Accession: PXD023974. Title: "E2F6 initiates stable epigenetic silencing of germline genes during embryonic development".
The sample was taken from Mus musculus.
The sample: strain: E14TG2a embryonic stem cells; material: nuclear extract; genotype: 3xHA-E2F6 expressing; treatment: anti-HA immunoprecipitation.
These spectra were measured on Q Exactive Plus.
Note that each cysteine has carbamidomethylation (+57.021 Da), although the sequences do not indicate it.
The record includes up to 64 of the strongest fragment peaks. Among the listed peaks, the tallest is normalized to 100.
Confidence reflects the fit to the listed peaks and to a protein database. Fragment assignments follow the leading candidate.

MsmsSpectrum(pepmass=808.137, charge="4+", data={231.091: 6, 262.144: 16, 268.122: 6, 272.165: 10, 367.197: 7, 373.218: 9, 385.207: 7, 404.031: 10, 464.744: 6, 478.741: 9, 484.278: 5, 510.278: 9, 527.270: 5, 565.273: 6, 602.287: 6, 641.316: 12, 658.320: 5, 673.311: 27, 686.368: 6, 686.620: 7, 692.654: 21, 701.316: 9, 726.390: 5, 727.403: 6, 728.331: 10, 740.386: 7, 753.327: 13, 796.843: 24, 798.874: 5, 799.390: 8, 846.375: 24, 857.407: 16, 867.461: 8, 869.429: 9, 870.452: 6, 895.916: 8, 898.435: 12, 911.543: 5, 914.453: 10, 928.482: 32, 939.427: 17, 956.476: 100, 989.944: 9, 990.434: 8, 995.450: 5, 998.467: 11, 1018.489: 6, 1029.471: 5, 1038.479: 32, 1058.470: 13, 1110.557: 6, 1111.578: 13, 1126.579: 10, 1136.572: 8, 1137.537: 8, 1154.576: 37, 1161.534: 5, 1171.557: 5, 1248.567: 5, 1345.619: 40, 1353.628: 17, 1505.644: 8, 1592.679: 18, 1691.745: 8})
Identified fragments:
y3 +TPR 373.22
y4 +H 510.28
y5 +M 641.32
y6 +V 740.39
y7 +E 869.43
y8 +E 998.47
y9 +Y 1161.53
y10 +S 1248.57
y11 +P 1345.62
y11 2+ 673.31
y12 +C 1505.64
y12 2+ 753.33
y13 +S 1592.68
y13 2+ 796.84
y14 +V 1691.75
y14 2+ 846.38
y15 2+ +V 895.92
y16 2+ +S 939.43
y17 2+ +T 989.94
y18 2+ +P 1038.48
y18 3+ 692.65
y20 2+ +PT 1137.54
b5 602.29
b8 +PTG 857.41
b9 +V 956.48
b9 2+ 478.74
b10 2+ +P 527.27
b11 +T 1154.58
y18-H2O 2+ 1029.47
b11-H2O 1136.57
a9 928.48
a11 1126.58
int(PTSV) 385.21
int(PTSVV) 484.28
y17 2+ isotope 990.43
Suggested sequence: TEQSRPTGVPTPTSVVSCPSYEEVMHTPR [firm, 99%]
Modified residues: only the fixed ones | Formula: C136H217N39O48S2 | Explained intensity: 71% | Bond coverage: 20 of 28 | Species: Mus musculus | Order not shown by the fragments: T1-R5, P6-G8, T27-R29